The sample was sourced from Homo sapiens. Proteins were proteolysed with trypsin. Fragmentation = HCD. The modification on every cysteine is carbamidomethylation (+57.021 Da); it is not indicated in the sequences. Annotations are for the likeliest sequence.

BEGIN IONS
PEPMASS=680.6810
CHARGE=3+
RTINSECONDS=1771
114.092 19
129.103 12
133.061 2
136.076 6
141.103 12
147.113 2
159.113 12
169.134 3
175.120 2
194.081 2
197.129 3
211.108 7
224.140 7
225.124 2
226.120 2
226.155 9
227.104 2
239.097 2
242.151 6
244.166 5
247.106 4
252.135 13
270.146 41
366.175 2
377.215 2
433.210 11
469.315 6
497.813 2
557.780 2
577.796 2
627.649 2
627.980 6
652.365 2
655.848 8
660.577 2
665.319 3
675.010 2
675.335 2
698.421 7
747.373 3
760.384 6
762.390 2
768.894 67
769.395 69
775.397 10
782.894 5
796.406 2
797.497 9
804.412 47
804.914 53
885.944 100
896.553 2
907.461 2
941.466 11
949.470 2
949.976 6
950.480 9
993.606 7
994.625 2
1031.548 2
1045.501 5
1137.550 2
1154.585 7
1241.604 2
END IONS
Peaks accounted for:
175.120,y1
377.215,y3
775.397,y7
1154.585,y11
577.796,y11^2
655.848,y12^2
768.894,y14^2
804.412,y15^2
885.944,y16^2
949.976,y17^2
270.146,b2
433.210,b3
760.384,y14-NH3^2
941.466,y17-NH3^2
252.135,b2-H2O
114.092,a1
242.151,a2
226.120,internal-PQ
227.104,internal-PE
136.076,imm(Y)
769.395,y14^2 iso1
804.914,y15^2 iso1
950.480,y17^2 iso1
Sequences that fit:
#1 [+42.0106]-VQYAPERPGPQPTAETTR	99%
Mods: acetylation on the N-terminus | Molecular formula: C88H138N26O30 | Calculated monoisotopic mass: 2039.0072 Da | Precursor mass error: +6.8 ppm | Share of listed intensity explained: 75% | Neutral mass: 2039.021 Da | Order not fixed by the main ion series: P5-E6, P8-Q11, P12-E15